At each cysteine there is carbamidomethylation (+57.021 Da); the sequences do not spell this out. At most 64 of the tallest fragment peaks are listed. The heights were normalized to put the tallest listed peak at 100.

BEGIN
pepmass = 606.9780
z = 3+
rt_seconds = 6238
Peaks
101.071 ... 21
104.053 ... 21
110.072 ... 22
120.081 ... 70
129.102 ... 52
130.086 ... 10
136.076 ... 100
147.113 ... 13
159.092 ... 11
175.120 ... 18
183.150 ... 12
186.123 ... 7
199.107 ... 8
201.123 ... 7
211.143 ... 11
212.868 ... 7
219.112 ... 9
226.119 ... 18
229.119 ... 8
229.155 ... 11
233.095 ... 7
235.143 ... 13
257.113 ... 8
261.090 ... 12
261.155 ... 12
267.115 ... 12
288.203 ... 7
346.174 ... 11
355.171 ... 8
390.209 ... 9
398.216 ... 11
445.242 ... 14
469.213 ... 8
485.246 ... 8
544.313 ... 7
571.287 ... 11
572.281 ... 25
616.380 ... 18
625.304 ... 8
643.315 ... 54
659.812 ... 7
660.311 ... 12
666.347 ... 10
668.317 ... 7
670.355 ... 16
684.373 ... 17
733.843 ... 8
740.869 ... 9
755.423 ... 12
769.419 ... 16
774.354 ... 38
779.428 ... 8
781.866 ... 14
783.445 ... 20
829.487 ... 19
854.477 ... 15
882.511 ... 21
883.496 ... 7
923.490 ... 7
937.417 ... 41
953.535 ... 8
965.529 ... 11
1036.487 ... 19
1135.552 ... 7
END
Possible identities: {"LPQPTFVVYMASSHNK": "99%"}
Modifications: none
Formula: C83H127N21O23S
Calculated mass: 1817.9134 Da
Error: -0.7 ppm
Cleavages seen: 12 of 15
Residues whose order the peaks leave open: L1-P2, P4-F6
Peaks accounted for:
101.07  Imm-Q
104.05  Imm-M
110.07  Imm-H
120.08  Imm-F
129.10  y1-H2O
130.09  y1-NH3
136.08  Imm-Y
147.11  y1
183.15  a2
199.11  int. PT
211.14  b2
226.12  int. PQ
261.16  y2
346.17  int. PTF
398.22  y3
445.24  int. PTFV
469.21  y8²⁺
485.25  y4
544.31  int. PTFVV
571.29  int. PQPTF
572.28  y5
625.30  y6-H2O
643.32  y6
670.36  int. PQPTFV
684.37  b6
740.87  y13²⁺
774.35  y7
783.45  b7
882.51  b8
937.42  y8
1036.49  y9
1135.55  y10

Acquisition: The sample was obtained from Mus musculus. Sample details: genotype: wild type; material: spleen; extract: integral membrane fraction (carbonate-extracted); time: adult. Digestion protease: trypsin.